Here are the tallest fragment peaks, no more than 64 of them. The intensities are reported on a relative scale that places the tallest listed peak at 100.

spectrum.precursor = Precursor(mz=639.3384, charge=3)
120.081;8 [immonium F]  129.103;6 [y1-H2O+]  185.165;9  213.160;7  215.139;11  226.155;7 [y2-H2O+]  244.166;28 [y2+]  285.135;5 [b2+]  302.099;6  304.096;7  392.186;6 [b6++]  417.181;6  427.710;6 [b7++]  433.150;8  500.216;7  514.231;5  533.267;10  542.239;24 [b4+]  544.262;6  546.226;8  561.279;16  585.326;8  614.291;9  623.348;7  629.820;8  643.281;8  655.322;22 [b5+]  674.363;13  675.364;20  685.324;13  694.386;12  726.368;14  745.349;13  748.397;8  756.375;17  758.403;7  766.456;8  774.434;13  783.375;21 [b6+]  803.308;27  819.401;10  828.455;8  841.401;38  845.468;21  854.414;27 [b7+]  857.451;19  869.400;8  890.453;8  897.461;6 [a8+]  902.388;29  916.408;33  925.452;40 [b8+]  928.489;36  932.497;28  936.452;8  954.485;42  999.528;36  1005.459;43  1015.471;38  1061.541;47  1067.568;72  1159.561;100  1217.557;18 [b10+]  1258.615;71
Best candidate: HFQELQAAYEVLKDPK
Certainty: 99%
Formula: C88H134N22O26; Error: +4.9 ppm; Explained intensity: 18%; Bond coverage: 8 of 15; Source protein: DnaJ domain-containing protein (BN1205_100820, B6K9M3); Position in protein: 84-99; Organism: Toxoplasma gondii
Probable second peptide in the scan: IEGDMIVC[Carbamidomethyl]AAYAHELPK (3+, m/z 639.65): 546.226 [b5+], 623.348 [y5+], 694.386 [y6+], 857.451 [y7+], 928.489 [y8+], 999.528 [y9+], 1159.561 [y10+]

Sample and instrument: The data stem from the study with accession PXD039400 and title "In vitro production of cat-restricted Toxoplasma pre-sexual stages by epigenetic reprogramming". Species in the dataset: Homo sapiens and Toxoplasma gondii RH. Recorded for this sample: strain: RH AP2XII-1 mAID / AP2XI-2 mAID; material: infected human foreskin fibroblast cells; genotype: AP2XII-1 and AP2XI-2 conditional double knockdown (auxin-inducible degron); treatment: indole-3-acetic acid (AP2 depletion); time: 48 h; medium: DMEM with 10% fetal bovine serum. Proteolysis was carried out with trypsin. Acquired on Q Exactive HF.